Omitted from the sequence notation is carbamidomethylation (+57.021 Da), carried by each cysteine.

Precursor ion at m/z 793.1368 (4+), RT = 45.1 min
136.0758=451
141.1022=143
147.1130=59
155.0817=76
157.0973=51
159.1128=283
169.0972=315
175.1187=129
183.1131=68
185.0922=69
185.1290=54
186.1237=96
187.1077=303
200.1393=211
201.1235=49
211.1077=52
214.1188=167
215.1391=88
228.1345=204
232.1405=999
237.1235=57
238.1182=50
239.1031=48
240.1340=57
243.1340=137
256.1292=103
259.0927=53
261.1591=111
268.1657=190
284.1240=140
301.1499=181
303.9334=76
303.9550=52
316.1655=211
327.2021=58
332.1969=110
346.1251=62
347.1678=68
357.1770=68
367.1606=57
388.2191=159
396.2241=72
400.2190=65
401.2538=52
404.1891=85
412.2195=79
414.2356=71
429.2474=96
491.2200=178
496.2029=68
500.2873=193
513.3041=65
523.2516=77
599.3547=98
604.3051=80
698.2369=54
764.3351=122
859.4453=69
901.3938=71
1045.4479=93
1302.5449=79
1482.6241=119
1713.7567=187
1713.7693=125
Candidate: VSVNLEESPAFLAVPGEKEQGSHCISGN[Deamidated]GR (90%)
Modifications: deamidation on N28
Theoretical neutral mass: 3168.5146 Da
Precursor mass error: +1.1 ppm
Organism: Equus caballus
Observed mass: 3168.518 Da
Order taken from the database: V1-S2, V3-N4, E6-V14, P15-K18, E19-Q20, G21-S22
Fragment annotation:
m/z 232.1405: y2
m/z 169.0972: b2-H2O
m/z 187.1077: b2
m/z 159.1128: a2
m/z 200.1393: NL-CO internal
m/z 316.1655: PAF internal
m/z 228.1345: NL internal
m/z 500.2873: PAFLA internal
m/z 268.1657: b3-H2O
m/z 1713.7567: y16
m/z 301.1499: SVN internal
m/z 491.2200: y5
m/z 214.1188: VN internal
m/z 284.1240: PGE internal
m/z 243.1340: LE internal
m/z 175.1187: y1
m/z 764.3351: y7
m/z 261.1591: FL internal
m/z 332.1969: AFL internal
m/z 256.1292: SPA internal
m/z 599.3547: PAFLAV internal
m/z 186.1237: VN-CO internal
m/z 429.2474: PAFL internal
m/z 1045.4479: y10
m/z 215.1391: LE-CO internal
m/z 404.1891: y4
m/z 604.3051: y6
m/z 1302.5449: y12
m/z 412.2195: PGEK internal
m/z 155.0817: PG internal
m/z 901.3938: y8
m/z 414.2356: SVNL internal
m/z 185.0922: SP internal
m/z 347.1678: y3
m/z 183.1131: IS-H2O internal
m/z 357.1770: NLE internal
m/z 400.2190: b4
m/z 513.3041: b5
m/z 346.1251: EES internal
m/z 327.2021: VNL internal
m/z 185.1290: LA internal
m/z 259.0927: EE internal
m/z 157.0973: SP-CO internal
m/z 238.1182: SPA-H2O internal
m/z 201.1235: IS internal

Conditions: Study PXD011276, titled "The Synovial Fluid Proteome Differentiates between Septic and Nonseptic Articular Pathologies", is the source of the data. Organism: Equus caballus. The enzyme used for digestion was trypsin. Source instrument: Q Exactive.